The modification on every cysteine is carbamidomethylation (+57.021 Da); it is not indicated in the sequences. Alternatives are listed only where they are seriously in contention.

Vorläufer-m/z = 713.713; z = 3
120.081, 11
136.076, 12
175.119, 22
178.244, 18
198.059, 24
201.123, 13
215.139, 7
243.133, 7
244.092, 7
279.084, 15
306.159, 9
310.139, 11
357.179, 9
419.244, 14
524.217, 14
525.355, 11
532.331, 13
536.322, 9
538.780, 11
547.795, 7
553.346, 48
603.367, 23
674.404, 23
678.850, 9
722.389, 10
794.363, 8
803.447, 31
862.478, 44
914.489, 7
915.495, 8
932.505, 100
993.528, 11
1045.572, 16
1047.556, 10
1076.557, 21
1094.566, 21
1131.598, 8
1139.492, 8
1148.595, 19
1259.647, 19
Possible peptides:
- RPVTVPPDMTIEEAALLMR	99%
Calculated monoisotopic mass: 2138.1228 Da | Intensity explained: 58% | Backbone bonds with an ion: 11 of 18 | Measured neutral mass: 2138.117 Da | Residues whose order the peaks leave open: R1-V5, P6-D8, I11-E12
Fragment assignments: y1 at 175.119, int(VT) at 201.123, int(TI) at 215.139, int(IE) at 243.133, y2 at 306.159, int(PPD) at 310.139, y3 at 419.244, a5 at 525.355, y4 at 532.331, b5-NH3 at 536.322, b10-H2O(2+) at 538.780, b10(2+) at 547.795, b5 at 553.346, y5 at 603.367, y6 at 674.404, y7 at 803.447, b8 at 862.478, y8-H2O at 914.489, b9 at 993.528, y9 at 1045.572, b10-H2O at 1076.557, b10 at 1094.566, y11-H2O at 1259.647

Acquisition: This one is from Moorella thermoacetica ATCC 39073. Cleaved with trypsin. The instrument in this experiment was Orbitrap Fusion Lumos; ions were fragmented by HCD.